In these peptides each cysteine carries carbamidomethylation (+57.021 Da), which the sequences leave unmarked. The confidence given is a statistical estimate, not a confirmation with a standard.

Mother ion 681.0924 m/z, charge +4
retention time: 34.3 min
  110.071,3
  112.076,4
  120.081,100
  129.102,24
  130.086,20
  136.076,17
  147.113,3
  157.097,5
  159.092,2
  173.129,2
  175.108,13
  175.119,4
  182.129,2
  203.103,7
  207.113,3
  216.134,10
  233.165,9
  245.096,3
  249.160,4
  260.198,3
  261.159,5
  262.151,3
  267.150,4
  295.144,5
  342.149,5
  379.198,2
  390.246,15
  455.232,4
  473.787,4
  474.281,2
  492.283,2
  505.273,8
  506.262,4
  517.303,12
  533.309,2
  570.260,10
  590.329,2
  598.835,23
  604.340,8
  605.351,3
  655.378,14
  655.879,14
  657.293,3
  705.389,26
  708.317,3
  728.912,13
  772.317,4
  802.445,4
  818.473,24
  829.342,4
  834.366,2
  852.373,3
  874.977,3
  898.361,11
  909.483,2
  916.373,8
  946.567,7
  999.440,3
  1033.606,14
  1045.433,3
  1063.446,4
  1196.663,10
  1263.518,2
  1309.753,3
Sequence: TTPPM[Oxidation]LDSDGSFFLYSKLTVDKSR, confident
Formula: C121H189N29O40S; Precursor error: +1.4 ppm; Share of listed intensity explained: 74%; Backbone bonds with an ion: 14 of 23; Stretches of unproven order: P3-S11
Annotated peaks: {"Imm-F": 120.081, "Imm-Y": 136.076, "a2": 175.108, "y1": 175.119, "b2": 203.103, "int. SK": 216.134, "int. FL-CO": 233.165, "int. PM[Oxidation]": 245.096, "int. FL": 261.159, "y2": 262.151, "int. FF-CO": 267.150, "int. FF": 295.144, "int. PPM[Oxidation]": 342.149, "b4-H2O": 379.198, "y3": 390.246, "int. PPM[Oxidation]L": 455.232, "y8++": 473.787, "int. LYSK": 492.283, "y4": 505.273, "y9++": 517.303, "int. PPM[Oxidation]LD": 570.260, "y10++": 598.835, "y5": 604.340, "y11++": 655.378, "y11++ iso1": 655.879, "int. PPM[Oxidation]LDS": 657.293, "y6": 705.389, "y12++": 728.912, "y13++": 802.445, "y7": 818.473, "y8": 946.567, "y9": 1033.606, "y10": 1196.663, "y11": 1309.753}

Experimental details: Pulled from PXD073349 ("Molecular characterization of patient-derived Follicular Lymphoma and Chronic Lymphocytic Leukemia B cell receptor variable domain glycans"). Taxon: Homo sapiens. The proteins underwent trypsin digestion. Instrument | Orbitrap Exploris 480.